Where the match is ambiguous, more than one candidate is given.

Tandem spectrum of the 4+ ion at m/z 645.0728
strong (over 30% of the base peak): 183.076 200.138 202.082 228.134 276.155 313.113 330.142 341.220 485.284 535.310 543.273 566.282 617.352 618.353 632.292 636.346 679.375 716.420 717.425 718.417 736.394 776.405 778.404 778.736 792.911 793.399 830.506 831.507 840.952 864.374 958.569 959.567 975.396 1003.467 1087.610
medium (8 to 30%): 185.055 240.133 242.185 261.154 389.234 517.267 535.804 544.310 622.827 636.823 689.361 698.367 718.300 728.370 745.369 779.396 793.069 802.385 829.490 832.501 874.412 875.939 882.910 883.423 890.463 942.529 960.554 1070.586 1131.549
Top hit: EAYEKDEQINLLKEELDQQNK
ID confidence: 99%
Chemical formula: C110H177N29O42; Calculated monoisotopic mass: 2576.2606 Da; Error: +0.6 ppm; Share of listed intensity explained: 24%; Source protein: Golgin subfamily A member 4 (GOLGA4, Q13439); Location: 1473-1493; Precursor neutral mass: 2576.262 Da; Order not fixed by the main ion series: E1-A2, Y3-I9, N20-K21
Explained peaks: {"b2-H2O": 183.076, "y2": 261.154, "y4": 517.267, "y9^2": 566.282, "y10^2": 622.827, "y5": 632.292, "y11^2": 679.375, "b6-H2O": 718.300, "y6-NH3": 728.370, "y12^2": 736.394, "y6": 745.369, "b13-NH3^2": 779.396, "y19^3": 793.069, "y19^3 isotope": 793.399, "y7": 874.412, "b8-H2O": 975.396, "y8": 1003.467, "y9": 1131.549}

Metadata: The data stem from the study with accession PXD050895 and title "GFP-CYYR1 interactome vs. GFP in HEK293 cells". The sample under study is from Homo sapiens. Sample details: strain: HEK293; material: cell lysate; extract: GFP-Trap affinity pull-down. Enzyme used for proteolysis: trypsin. Data were collected with HCD fragmentation on Q Exactive HF-X.